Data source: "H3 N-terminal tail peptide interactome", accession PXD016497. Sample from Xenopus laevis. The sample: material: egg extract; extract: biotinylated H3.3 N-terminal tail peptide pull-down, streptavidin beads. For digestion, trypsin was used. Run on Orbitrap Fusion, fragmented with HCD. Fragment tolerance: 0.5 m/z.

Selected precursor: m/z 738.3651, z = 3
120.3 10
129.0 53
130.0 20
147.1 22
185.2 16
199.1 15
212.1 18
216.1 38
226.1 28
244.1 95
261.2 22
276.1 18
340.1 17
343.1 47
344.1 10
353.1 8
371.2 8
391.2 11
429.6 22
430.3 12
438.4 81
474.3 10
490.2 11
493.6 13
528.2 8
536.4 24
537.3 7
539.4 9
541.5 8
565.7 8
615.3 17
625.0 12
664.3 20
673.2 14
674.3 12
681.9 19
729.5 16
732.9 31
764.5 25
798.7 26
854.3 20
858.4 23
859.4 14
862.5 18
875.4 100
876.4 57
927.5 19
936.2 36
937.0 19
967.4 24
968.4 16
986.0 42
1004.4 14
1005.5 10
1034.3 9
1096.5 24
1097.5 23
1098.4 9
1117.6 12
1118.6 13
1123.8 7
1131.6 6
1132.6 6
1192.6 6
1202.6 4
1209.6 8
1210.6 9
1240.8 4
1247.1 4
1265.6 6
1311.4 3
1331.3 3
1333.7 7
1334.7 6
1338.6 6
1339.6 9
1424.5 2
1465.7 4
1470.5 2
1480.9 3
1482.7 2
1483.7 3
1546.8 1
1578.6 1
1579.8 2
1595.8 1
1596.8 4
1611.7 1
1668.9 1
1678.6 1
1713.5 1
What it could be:
1. NEVFKDFSELEPNKFQNK (prob. 99%)
Chemical formula: C100H149N25O32
Calculated mass: 2212.0800 Da
Share of listed intensity explained: 59%
Bonds covered: 13 of 17
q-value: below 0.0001
Precursor neutral mass: 2212.073 Da
Residues whose order the peaks leave open: N1-E2, D6-F7, P12-N13, F15-Q16
Fragment matches:
y7	875.4
b2	244.1
y7(2+)	438.4
y7 M+1	876.4
y1-H2O	129.0
b3	343.1
a2	216.1
y15(2+)	936.2
b2-H2O	226.1
y13(2+)	798.7
b8	967.4
b9	1096.5
y4	536.4
y7-NH3	858.4
y1	147.1
y2	261.2
y5	664.3
y14(2+)	862.5
b8 M+1	968.4
y8	1004.4
y7-NH3 M+1	859.4
y9	1117.6
b4	490.2
y8 M+1	1005.5
b17(2+)	1034.3
b10	1209.6
y3-H2O	371.2
y4 M+1	537.3
y11	1333.7
y11 M+1	1334.7
b11	1338.6
b10-NH3	1192.6
y13	1595.8